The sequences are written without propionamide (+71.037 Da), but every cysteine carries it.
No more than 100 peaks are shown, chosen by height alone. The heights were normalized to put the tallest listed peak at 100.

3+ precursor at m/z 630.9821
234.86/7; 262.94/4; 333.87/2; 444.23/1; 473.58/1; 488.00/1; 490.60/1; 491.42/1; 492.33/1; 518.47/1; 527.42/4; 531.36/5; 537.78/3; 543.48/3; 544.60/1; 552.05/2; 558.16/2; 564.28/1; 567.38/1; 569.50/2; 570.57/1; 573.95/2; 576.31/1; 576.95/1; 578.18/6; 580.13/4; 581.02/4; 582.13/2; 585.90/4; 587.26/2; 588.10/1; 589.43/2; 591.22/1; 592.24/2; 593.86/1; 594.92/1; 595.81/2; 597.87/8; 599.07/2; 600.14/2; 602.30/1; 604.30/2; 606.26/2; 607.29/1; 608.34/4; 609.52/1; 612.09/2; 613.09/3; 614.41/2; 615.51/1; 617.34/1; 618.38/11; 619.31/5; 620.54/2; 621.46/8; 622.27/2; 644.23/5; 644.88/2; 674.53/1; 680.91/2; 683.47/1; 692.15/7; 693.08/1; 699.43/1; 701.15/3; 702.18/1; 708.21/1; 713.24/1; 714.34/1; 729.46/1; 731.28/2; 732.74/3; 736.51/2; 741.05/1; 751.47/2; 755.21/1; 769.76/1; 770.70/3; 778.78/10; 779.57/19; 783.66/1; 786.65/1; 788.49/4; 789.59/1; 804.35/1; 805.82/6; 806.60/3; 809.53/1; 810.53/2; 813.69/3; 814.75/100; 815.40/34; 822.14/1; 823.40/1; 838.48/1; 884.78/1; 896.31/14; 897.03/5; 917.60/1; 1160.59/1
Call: VYACEVTHQ[Deamidated]GLSSPVTK, probable
Chemical formula: C82H131N21O28S | Monoisotopic mass: 1889.9193 Da | Mass error: +2.7 ppm | Bonds covered: 8 of 16
Identified fragments: 531.36 y5, 581.02 b10++, 618.38 y6, 680.91 b12++, 736.51 b6, 779.57 y14++, 788.49 y8, 789.59 y8 iso1, 814.75 y15++, 896.31 y16++

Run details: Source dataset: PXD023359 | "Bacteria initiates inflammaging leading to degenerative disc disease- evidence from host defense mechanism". organism=Homo sapiens. Sample conditions: clinical group: normal disc. The digesting enzyme was trypsin. Fragment spectra were generated by CID and measured on LTQ Orbitrap Velos. MS2 resolution: low (0.5 m/z tolerance).